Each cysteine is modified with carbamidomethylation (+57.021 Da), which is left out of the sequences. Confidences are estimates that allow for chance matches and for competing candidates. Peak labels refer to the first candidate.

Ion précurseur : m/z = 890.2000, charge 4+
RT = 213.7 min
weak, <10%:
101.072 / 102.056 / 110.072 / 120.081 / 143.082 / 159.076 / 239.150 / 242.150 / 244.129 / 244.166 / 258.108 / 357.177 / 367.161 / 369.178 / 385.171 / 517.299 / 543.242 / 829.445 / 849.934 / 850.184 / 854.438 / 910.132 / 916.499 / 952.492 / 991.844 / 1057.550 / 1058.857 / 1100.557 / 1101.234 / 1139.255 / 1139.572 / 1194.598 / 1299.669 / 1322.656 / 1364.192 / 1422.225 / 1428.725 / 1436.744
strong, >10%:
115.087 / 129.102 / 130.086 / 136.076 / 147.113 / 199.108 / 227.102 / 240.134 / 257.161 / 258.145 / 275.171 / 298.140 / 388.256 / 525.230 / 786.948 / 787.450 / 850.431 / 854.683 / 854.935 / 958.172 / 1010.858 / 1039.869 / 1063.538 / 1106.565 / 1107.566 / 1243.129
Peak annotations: 147.113 -> y1, 275.171 -> y2, 388.256 -> y3, 517.299 -> y4, 916.499 -> y8, 786.948 -> y13 2+, 829.445 -> y21 3+, 1436.744 -> y25 2+, 958.172 -> y25 3+, 991.844 -> y26 3+, 1010.858 -> y27 3+, 1039.869 -> y28 3+, 1063.538 -> y29 3+, 1106.565 -> y30 3+, 854.438 -> y31 4+, 143.082 -> b2, 240.134 -> b3, 369.178 -> b4, 129.102 -> y1-H2O, 130.086 -> y1-NH3, 257.161 -> y2-H2O, 258.145 -> y2-NH3, 115.087 -> a2, 298.140 -> internal-APE, 357.177 -> internal-VQE, 385.171 -> internal-PEAS, 543.242 -> internal-PEASGT, 101.072 -> imm. Q, 102.056 -> imm. E, 787.450 -> y13 2+ iso1, 854.683 -> y31 4+ iso1, 854.935 -> y31 4+ iso2
Top hit: AAPEASGTPSSDAVSRLEEEMRKLQATVQELQK as its M+1 isotope (0.65) or AAPEASGTPSSDAVSRLEEEMRKLQ(+0.98)ATVQELQK (0.20) or AAPEASGTPSSDAVSRLEEEMRKLQATVQ(+0.98)ELQK (0.05)
From protein: Coronin-1A (CORO1A, P31146)
Residues: 417-449
Organism: Homo sapiens
Neutral mass: 3556.771 Da (M+1 peak)

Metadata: The sample derives from Homo sapiens. The sample: material: peripheral blood mononuclear cells; treatment: inflammatory stimulation; extract: nuclear proteins; method: Q Exactive LC-MS/MS. Proteolysis was carried out with trypsin. These are HCD spectra.